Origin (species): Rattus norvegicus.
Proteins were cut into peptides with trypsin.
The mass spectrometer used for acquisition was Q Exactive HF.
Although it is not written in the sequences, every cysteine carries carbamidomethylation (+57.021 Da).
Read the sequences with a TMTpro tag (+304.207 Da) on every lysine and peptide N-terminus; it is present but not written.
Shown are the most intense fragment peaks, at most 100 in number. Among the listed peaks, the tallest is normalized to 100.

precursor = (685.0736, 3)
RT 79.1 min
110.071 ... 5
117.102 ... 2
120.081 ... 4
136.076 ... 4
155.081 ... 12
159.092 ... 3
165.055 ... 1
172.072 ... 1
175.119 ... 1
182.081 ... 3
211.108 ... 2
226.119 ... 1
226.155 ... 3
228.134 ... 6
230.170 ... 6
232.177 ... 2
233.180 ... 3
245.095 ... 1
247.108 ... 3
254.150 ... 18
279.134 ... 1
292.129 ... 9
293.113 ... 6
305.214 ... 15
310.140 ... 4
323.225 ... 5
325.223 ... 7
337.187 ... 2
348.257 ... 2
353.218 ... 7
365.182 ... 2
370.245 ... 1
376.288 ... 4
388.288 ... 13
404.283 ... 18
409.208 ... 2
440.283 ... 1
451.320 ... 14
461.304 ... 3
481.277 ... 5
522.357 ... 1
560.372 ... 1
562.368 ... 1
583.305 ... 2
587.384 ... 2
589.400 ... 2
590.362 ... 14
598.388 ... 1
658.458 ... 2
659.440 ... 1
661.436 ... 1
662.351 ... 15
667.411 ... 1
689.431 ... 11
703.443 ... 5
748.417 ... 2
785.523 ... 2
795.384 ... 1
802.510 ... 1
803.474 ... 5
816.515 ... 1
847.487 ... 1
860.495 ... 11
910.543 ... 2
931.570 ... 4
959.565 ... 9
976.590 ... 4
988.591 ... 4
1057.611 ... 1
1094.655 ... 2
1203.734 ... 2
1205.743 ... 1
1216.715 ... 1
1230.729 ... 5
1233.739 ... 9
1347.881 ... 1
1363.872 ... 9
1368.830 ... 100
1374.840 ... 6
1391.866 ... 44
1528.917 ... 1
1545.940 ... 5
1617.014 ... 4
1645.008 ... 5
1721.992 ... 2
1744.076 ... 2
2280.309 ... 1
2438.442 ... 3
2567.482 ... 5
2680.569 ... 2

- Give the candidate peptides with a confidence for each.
  1. VWVNGVKPGVVQY (confident, 99%)

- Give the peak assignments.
  y1 = 182.081; y2 = 310.140; y3 = 409.208; y6 = 662.351; y7 = 1094.655; b1 = 404.283; b2 = 590.362; b3 = 689.431; b4 = 803.474; b5 = 860.495; b6 = 959.565; b7 = 1391.866; b9 = 1545.940; b10 = 1645.008; b11 = 1744.076; y2-18 = 292.129; y2-17 = 293.113; b7-17 = 1374.840; b9-17 = 1528.917; a1 = 376.288; a2 = 562.368; a3 = 661.436; a6 = 931.570; a7 = 1363.872; a10 = 1617.014; int PGV = 254.150; int PGVV = 353.218; int PGVVQ = 481.277; int KPG = 587.384; int GVK = 589.400; int NGVK = 703.443; Y immonium = 136.076; W immonium = 159.092; whole tag = 305.214

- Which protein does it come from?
  CAP-Gly domain-containing linker protein 2 (Clip2, O55156), residues 86 to 98.

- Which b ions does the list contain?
  b1, b2, b3, b4, b5, b6, b7, b9, b10 and b11.

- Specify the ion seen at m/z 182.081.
  The m/z 182.081 peak is y1, meaning the last residue (Y), charge 1+.

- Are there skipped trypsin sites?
  No.